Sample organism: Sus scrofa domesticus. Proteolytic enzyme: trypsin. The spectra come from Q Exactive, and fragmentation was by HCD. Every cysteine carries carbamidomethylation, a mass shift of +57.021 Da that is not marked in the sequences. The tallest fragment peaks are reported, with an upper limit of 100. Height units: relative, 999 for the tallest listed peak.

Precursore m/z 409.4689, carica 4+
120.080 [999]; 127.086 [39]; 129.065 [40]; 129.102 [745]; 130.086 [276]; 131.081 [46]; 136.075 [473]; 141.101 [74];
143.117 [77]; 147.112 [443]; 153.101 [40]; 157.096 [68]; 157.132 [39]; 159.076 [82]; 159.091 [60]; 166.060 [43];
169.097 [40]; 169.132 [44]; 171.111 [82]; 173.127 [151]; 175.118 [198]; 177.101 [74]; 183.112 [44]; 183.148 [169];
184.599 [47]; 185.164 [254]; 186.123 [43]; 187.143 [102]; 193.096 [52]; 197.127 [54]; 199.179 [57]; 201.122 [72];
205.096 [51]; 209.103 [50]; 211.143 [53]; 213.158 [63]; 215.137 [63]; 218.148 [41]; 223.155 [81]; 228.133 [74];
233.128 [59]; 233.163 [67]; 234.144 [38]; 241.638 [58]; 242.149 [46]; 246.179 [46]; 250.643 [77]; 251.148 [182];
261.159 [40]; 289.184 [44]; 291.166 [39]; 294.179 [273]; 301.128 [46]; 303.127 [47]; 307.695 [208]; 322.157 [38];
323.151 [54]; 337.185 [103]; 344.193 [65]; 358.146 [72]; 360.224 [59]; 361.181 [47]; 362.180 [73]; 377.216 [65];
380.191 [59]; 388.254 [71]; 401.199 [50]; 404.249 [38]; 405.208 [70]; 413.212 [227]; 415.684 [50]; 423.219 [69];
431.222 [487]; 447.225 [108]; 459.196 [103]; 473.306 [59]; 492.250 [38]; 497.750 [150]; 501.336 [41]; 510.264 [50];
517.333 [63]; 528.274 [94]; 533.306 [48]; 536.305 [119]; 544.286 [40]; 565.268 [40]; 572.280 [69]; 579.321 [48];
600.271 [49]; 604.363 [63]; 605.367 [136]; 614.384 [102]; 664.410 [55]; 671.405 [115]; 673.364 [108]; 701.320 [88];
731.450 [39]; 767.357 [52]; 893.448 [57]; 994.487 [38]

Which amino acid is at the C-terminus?
Lysine (K).

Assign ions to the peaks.
imm. F 120.080
y(1)-H2O 129.102
y(1)-NH3 130.086
internal TG-CO 131.081
imm. Y 136.075
y(1) 147.112
internal TG 159.076
internal PI-CO 183.148
internal IT-CO 187.143
internal IT-H2O 197.127
internal PI 211.143
internal IT 215.137
internal HI-CO 223.155
internal HI 251.148
y(2) 294.179
internal YH 301.128
internal TGGS 303.127
y(5)^2 337.185
b(4) 344.193
internal GYH 358.146
internal HIE-H2O 362.180
internal HIE 380.191
prec-NH3^4 405.208
b(5)-H2O 413.212
y(3) 423.219
b(5) 431.222
y(7)^2 447.225
internal TGYH 459.196
y(8)^2 497.750
b(6)-H2O 510.264
b(6) 528.274
y(4) 536.305
y(5) 673.364
y(7) 893.448
y(8) 994.487

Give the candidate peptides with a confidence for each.
KTGGSPITGYHIEFK (confident)

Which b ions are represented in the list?
b4, b5 and b6.

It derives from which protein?
Titin (A0A480SN35), residues 14976 to 14990 (other genes whose proteins hold it: 19).

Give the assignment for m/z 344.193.
The signal at m/z 344.193 is annotated b(4): the first 4 residues (KTGG), charge 1+.